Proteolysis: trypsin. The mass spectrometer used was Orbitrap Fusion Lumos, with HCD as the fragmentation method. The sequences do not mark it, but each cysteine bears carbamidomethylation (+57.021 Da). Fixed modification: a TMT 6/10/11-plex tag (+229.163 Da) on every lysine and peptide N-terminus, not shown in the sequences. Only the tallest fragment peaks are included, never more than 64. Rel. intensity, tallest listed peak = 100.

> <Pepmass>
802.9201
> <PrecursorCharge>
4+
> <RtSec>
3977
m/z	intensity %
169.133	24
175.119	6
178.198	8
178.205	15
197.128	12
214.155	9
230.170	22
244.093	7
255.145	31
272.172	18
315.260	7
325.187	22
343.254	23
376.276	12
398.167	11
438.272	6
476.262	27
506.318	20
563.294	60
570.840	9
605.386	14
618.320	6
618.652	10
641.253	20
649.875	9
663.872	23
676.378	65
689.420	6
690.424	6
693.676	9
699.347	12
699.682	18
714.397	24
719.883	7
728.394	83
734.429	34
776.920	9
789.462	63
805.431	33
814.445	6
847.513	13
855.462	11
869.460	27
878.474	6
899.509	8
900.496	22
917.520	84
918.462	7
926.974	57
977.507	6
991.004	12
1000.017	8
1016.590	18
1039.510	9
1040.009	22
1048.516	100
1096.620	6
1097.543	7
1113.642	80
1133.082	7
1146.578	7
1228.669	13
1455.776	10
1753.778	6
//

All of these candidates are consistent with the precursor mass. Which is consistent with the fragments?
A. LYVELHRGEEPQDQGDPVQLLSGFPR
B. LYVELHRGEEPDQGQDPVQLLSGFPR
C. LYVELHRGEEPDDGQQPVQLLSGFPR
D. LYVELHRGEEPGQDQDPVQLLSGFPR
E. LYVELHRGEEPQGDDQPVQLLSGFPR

D fits best. The counts of b and y ions that match are 24 for A, 26 for B, 22 for C, 28 for D and 25 for E.

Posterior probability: 0.99
Marked peaks:
int. PV-CO: 169.13
y1: 175.12
int. PV: 197.13
intact tag: 230.17
int. QD: 244.09
y2-NH3: 255.15
y2: 272.17
a1: 315.26
int. PVQ: 325.19
b1: 343.25
int. PGQD: 398.17
int. PVQL: 438.27
y4: 476.26
b2: 506.32
y5: 563.29
b7²⁺: 570.84
b3: 605.39
b14³⁺: 618.32
b14³⁺ iso1: 618.65
int. PGQDQD: 641.25
b9²⁺: 663.87
y6: 676.38
b16³⁺: 699.35
b16³⁺ iso1: 699.68
b10-NH3²⁺: 719.88
b10²⁺: 728.39
b4: 734.43
b11²⁺: 776.92
y7: 789.46
b12²⁺: 805.43
b5: 847.51
b13²⁺: 869.46
y8-H2O: 899.51
y8-NH3: 900.50
y8: 917.52
b14-NH3²⁺: 918.46
b14²⁺: 926.97
b15²⁺: 991.00
y9: 1016.59
b16-H2O²⁺: 1039.51
b16-NH3²⁺: 1040.01
b16²⁺: 1048.52
y10-NH3: 1096.62
y10: 1113.64
b18²⁺: 1146.58
y11: 1228.67
b10: 1455.78